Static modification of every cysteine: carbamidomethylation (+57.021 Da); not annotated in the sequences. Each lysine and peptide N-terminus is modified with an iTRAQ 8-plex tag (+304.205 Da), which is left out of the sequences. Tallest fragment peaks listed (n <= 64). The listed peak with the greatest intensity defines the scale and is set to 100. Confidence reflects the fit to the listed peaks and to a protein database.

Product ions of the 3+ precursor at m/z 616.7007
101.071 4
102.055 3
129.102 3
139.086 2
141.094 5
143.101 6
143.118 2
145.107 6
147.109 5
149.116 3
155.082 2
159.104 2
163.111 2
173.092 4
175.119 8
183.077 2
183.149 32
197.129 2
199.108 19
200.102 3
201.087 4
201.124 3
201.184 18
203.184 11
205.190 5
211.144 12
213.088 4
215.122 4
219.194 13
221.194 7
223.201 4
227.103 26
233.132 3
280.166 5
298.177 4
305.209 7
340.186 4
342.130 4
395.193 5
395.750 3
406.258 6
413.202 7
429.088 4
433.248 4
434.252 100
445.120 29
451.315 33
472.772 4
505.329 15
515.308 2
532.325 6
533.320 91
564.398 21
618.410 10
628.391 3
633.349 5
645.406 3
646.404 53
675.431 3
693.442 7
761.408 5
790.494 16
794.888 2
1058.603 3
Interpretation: EVIPISDPELK
Match confidence: near certain, 99%
Other contenders: none close
Modifications: only the fixed ones; Elemental formula: C70[13C]14H142N18[15N]2O25; Calculated monoisotopic mass: 1847.0865 Da; Bond coverage: 7 of 10
Peak labels:
434.252 → b1
533.320 → b2
646.404 → b3
451.315 → y1
183.149 → int. IP-CO
227.103 → int. PE
564.398 → y2
199.108 → int. PE-CO
790.494 → y4
505.329 → a2
211.144 → int. IP
618.410 → a3
693.442 → y3
413.202 → int. PISD
305.209 → intact tag
406.258 → a1
280.166 → int. PIS-H2O
298.177 → int. PIS
342.130 → int. DPE
213.088 → int. DP
340.186 → int. PEL
102.055 → Imm-E
395.750 → y4++
628.391 → b3-H2O
675.431 → y3-H2O
201.124 → int. IS
1058.603 → b7
515.308 → b2-H2O

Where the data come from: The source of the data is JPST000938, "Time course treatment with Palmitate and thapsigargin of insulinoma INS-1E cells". Organism: Rattus rattus. Digested with trypsin. Fragmentation: HCD; instrument: LTQ Orbitrap Velos.